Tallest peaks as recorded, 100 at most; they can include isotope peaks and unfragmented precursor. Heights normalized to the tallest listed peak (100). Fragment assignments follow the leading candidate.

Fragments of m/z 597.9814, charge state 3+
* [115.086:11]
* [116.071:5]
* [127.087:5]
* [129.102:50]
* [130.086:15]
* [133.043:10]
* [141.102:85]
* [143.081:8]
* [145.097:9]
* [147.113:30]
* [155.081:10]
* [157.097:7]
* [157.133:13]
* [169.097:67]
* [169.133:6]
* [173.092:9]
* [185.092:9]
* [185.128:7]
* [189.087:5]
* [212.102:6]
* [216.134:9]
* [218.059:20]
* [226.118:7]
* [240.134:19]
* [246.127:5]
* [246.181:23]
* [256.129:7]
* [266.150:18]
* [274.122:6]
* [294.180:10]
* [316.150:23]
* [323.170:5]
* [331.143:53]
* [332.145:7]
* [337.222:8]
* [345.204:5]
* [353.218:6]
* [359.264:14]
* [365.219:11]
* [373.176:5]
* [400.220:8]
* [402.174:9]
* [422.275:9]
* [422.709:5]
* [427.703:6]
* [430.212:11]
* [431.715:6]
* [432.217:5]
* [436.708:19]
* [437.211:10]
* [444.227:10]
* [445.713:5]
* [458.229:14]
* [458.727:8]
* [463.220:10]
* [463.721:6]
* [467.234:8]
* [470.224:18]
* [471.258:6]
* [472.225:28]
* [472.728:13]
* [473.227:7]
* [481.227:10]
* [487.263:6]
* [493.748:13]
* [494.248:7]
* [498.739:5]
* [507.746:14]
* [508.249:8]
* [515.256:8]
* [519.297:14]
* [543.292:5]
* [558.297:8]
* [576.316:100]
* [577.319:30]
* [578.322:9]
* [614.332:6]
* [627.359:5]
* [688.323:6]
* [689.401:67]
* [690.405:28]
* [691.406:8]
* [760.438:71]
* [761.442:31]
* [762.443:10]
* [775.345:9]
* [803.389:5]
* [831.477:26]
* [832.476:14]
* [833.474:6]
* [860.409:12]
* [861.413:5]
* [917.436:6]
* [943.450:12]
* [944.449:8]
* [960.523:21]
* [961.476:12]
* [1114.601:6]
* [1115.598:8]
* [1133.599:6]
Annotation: 115.086 internal AA-CO; 129.102 y1-H2O; 130.086 y1-NH3; 133.043 imm C(cam); 141.102 a2; 143.081 internal AA; 145.097 internal TA-CO; 147.113 y1; 155.081 internal TA-H2O; 157.097 internal PS-CO; 157.133 internal AL-CO; 169.097 b2; 173.092 internal TA; 185.092 internal PS; 185.128 internal AL; 189.087 internal ST; 216.134 internal SK; 218.059 internal GC(+57.02); 246.127 internal C(+57.02)L-CO; 246.181 y2; 256.129 b3; 274.122 internal C(+57.02)L; 331.143 internal LGC(+57.02); 332.145 internal LGC(+57.02) M+1; 345.204 y6^2; 359.264 y3; 400.220 internal PSSK; 430.212 internal GC(+57.02)LV; 444.227 internal LGC(+57.02)L; 471.258 b5; 472.225 b11-H2O^2; 472.728 b11-H2O^2 M+1; 473.227 b11-H2O^2 M+2; 507.746 b12-H2O^2; 508.249 b12-H2O^2 M+1; 519.297 y4; 576.316 y5; 577.319 y5 M+1; 578.322 y5 M+2; 689.401 y6; 690.405 y6 M+1; 691.406 y6 M+2; 760.438 y7; 761.442 y7 M+1; 762.443 y7 M+2; 803.389 b9; 831.477 y8; 832.476 y8 M+1; 833.474 y8 M+2; 860.409 b10; 861.413 b10 M+1; 943.450 b11-H2O; 944.449 b11-H2O M+1; 1133.599 y12
Putative peptide: APSSKSTSGGTAALGC(+57.02)LVK, 99%
PTMs: carbamidomethylation on C16
Share of listed intensity explained: 72%
Neutral mass: 1790.922 Da

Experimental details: The sample originates from Homo sapiens. The sample: strain: EBV-transformed B-lymphoblastoid cell line; material: cells; medium: RPMI with 10% fetal calf serum; extract: HLA-DQ bound peptides, anti-DQ affinity purification and acid elution; method: nano-LC C18, Q Exactive data-dependent acquisition, positive mode. The method of fragmentation was HCD.